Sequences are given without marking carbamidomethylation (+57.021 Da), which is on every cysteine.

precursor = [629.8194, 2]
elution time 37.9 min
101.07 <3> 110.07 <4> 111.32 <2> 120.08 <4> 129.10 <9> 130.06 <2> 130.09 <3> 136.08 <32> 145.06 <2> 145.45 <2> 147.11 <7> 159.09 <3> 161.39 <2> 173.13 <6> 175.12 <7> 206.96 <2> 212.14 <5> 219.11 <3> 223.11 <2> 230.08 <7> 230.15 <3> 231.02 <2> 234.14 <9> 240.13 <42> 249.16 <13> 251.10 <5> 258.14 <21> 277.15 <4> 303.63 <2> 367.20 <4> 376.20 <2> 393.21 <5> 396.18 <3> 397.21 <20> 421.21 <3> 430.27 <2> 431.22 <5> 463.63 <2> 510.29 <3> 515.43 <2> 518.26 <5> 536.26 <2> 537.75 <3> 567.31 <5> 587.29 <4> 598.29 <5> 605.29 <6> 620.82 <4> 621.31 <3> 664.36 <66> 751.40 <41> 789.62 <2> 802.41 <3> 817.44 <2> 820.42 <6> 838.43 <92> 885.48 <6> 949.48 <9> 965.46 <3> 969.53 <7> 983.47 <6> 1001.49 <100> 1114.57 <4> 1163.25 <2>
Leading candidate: GSIYSSPGLYSK
Est. probability: 99%
PTMs: none
Formula: C57H87N13O19
Mass error: +0.1 ppm
Bonds covered: 10 of 11
Source protein: Fermitin family homolog 2 (FERMT2, Q96AC1)
Taxon: Homo sapiens
Matched peaks:
y1-H2O 129.10
y1-NH3 130.09
Imm-Y 136.08
b2 145.06
y1 147.11
int(YS-CO) 223.11
a3 230.15
y2 234.14
b3-H2O 240.13
int(IY-CO) 249.16
int(YS) 251.10
b3 258.14
int(IY) 277.15
y7-H2O²⁺ 367.20
y7²⁺ 376.20
a4 393.21
y3 397.21
b4 421.21
int(PGLY) 431.22
y4 510.29
int(PGLYS) 518.26
y5 567.31
precursor-H2O²⁺ 620.82
precursor-NH3²⁺ 621.31
y6 664.36
y7 751.40
y8-H2O 820.42
y8 838.43
y9-H2O 983.47
y9 1001.49
y10 1114.57

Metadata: The sample material stems from Homo sapiens. Dissociation method: HCD.